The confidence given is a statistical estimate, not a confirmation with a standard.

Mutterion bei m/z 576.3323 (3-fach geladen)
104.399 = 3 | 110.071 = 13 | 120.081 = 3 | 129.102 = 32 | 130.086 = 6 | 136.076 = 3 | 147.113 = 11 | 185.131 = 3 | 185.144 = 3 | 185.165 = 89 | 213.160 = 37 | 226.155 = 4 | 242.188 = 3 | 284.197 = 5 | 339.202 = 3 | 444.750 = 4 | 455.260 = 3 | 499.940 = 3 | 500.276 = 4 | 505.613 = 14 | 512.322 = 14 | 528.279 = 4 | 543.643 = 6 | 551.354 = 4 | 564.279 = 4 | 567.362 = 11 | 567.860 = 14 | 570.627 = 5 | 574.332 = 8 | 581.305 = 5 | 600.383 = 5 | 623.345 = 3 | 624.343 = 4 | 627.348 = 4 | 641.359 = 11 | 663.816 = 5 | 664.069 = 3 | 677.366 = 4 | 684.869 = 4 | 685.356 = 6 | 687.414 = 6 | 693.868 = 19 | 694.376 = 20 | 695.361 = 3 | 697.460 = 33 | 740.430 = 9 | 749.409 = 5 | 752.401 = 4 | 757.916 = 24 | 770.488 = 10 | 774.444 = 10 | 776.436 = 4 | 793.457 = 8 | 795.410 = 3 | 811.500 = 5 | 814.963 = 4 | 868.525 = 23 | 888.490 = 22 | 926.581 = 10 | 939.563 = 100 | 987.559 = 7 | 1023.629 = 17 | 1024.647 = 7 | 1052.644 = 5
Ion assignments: 147.113: y1; 574.332: y5; 687.414: y6; 774.444: y7; 888.490: y8; 444.750: y8 2+; 987.559: y9; 693.868: y13 2+; 757.916: y14 2+; 505.613: y14 3+; 213.160: b2; 641.359: b6; 740.430: b7; 129.102: y1-H2O; 130.086: y1-NH3; 684.869: y13-H2O 2+; 685.356: y13-NH3 2+; 749.409: y14-NH3 2+; 623.345: b6-H2O; 185.165: a2
Possible sequences:
1. VLKGQDVVNSIVRGDK, 0.99
Modifications: none
Chemical formula: C74H131N23O24
Precursor error: +0.8 ppm
Intensity explained: 45%
Bond coverage: 9 of 15
Taxon: Akkermansia muciniphila
Probably mixed in: VIAGNPQLLVK [z=2] - 284.197: b3; 455.260: b5; 697.460: y6; 793.457: b8; 811.500: y7; 868.525: y8; 939.563: y9; 1052.644: y10

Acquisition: The sample comes from Akkermansia muciniphila ATCC BAA-835. The sample: strain: MucT (ATCC BAA-835); material: cells; medium: basal medium; treatment: vehicle control; time: 12 h. The digesting enzyme was trypsin. Acquired on Orbitrap Exploris 480 with HCD.